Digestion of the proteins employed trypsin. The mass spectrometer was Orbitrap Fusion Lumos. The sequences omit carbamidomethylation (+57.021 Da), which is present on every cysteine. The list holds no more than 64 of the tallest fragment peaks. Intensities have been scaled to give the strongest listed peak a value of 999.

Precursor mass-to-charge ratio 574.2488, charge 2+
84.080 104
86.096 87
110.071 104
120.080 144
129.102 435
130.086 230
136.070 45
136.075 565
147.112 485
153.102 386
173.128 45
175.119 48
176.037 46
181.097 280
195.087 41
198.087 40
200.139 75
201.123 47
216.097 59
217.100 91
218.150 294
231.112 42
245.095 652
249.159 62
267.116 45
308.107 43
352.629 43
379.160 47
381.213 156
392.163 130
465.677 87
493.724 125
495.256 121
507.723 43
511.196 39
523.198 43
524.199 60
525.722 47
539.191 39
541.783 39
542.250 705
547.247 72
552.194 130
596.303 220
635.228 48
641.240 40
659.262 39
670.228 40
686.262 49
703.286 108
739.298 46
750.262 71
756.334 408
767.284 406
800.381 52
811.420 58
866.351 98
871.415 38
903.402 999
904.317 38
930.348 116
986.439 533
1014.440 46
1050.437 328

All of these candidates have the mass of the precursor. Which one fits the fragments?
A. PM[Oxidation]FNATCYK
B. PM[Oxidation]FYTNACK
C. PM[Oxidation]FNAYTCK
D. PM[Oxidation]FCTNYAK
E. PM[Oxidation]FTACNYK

Selected: D, PM[Oxidation]FCTNYAK. Matched b and y fragment ions: 7 for A, 7 for B, 7 for C, 14 for D and 7 for E.

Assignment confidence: very high, 99%
Peak labels: 147.112 [y1 +K] | 218.150 [y2 +A] | 381.213 [y3 +Y] | 495.256 [y4 +N] | 596.303 [y5 +T] | 756.334 [y6 +C] | 903.402 [y7 +F] | 1050.437 [y8 +M[Oxidation]] | 525.722 [y8(2+)] | 245.095 [b2 +PM[Oxidation]] | 392.163 [b3 +F] | 552.194 [b4 +C] | 767.284 [b6 +TN] | 930.348 [b7 +Y] | 129.102 [y1-H2O] | 130.086 [y1-NH3] | 200.139 [y2-H2O] | 201.123 [y2-NH3] | 986.439 [y8-CH4SO] | 493.724 [y8-CH4SO(2+)] | 181.097 [b2-CH4SO] | 635.228 [b5-H2O] | 703.286 [b6-CH4SO] | 750.262 [b6-NH3] | 866.351 [b7-CH4SO] | 217.100 [a2] | 524.199 [a4] | 542.250 [precursor-CH4SO(2+)] | 198.087 [int(TN-H2O)] | 216.097 [int(TN)] | 308.107 [int(FC)] | 379.160 [int(TNY)] | 523.198 [int(FCTN)] | 539.191 [int(CTNY)] | 84.080 [K-NH3 immonium] | 120.080 [F immonium] | 136.075 [Y immonium]